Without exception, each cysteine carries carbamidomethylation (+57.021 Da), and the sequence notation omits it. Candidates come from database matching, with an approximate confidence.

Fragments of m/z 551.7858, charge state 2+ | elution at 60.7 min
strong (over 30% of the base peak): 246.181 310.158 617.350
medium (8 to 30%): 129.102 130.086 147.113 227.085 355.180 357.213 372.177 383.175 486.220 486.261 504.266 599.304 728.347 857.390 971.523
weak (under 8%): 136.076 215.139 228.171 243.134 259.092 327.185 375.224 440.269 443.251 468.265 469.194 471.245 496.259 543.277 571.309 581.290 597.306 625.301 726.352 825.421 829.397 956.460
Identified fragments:
y1: 147.113
y2: 246.181
y3: 375.224
y4: 504.266
y5: 617.350
y6: 971.523
y6 2+: 486.261
b2: 486.220
b3: 599.304
b4: 728.347
b5: 857.390
b6: 956.460
y1-H2O: 129.102
y1-NH3: 130.086
y2-H2O: 228.171
y3-H2O: 357.213
b2-NH3: 469.194
b3-H2O: 581.290
a3: 571.309
a5: 829.397
prec-NH3 2+: 543.277
int. IE-CO: 215.139
int. IE: 243.134
int. EE: 259.092
int. IEE: 372.177
int. K[Biotin]I-CO: 440.269
int. K[Biotin]I: 468.265
int. IEEV: 471.245
int. K[Biotin]IE: 597.306
int. K[Biotin]IEE: 726.352
Peptide candidates:
1) MK[Biotin]IEEVK	90%
Mods: biotinylation on K2 | Bond coverage: 6 of 6 | Source protein: RuvB-like 1 (Ruvbl1, P60122) | Taxon: Mus musculus | Observed mass: 1101.557 Da | Order not fixed by the main ion series: none

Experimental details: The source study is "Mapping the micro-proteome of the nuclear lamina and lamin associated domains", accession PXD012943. The biological source of the sample is Mus musculus. Proteolysis was carried out with trypsin. Spectra from LTQ Orbitrap, fragmentation method HCD.